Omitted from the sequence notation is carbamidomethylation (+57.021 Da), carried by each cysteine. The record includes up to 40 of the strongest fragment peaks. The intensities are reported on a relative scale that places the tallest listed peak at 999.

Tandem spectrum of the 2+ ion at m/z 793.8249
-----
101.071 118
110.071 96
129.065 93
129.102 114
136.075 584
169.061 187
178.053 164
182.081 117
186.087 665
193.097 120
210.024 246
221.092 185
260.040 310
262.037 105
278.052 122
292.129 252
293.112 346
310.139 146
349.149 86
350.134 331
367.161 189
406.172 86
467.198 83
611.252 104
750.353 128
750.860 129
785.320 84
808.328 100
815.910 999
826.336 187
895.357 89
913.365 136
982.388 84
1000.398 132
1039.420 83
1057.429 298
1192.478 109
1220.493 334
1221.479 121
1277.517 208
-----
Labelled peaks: 101.071 (immonium Q), 110.071 (immonium H), 136.075 (immonium Y), 169.061 (b2-NH3), 182.081 (y1), 186.087 (b2), 193.097 (int GY-CO), 221.092 (int GY), 292.129 (y2-H2O), 293.112 (y2-NH3), 310.139 (y2), 349.149 (y3-H2O), 350.134 (y3-NH3), 367.161 (y3), 406.172 (int GYGQ), 467.198 (b5), 611.252 (b7), 785.320 (precursor-NH3^2), 808.328 (b9-H2O), 826.336 (b9), 895.357 (b10-H2O), 913.365 (b10), 982.388 (b11-H2O), 1000.398 (b11), 1039.420 (b12-H2O), 1057.429 (b12), 1220.493 (b13), 1277.517 (b14)
Match: GQHGSGSSQSSGYGQY
Conf.: secure
Other candidates: n/a
Mods: none | Elemental formula: C64H91N21O27 | Precursor mass error: -2.6 ppm | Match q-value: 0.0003 | From protein: Filaggrin-2 (FLG2, Q5D862) | Location: 544-559 | Species: Homo sapiens | Observed mass: 1585.635 Da

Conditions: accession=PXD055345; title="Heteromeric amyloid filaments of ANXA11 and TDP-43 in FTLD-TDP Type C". Taxonomy: Homo sapiens. The protein sample was treated with chymotrypsin for digestion. These are HCD spectra acquired on Q Exactive Plus.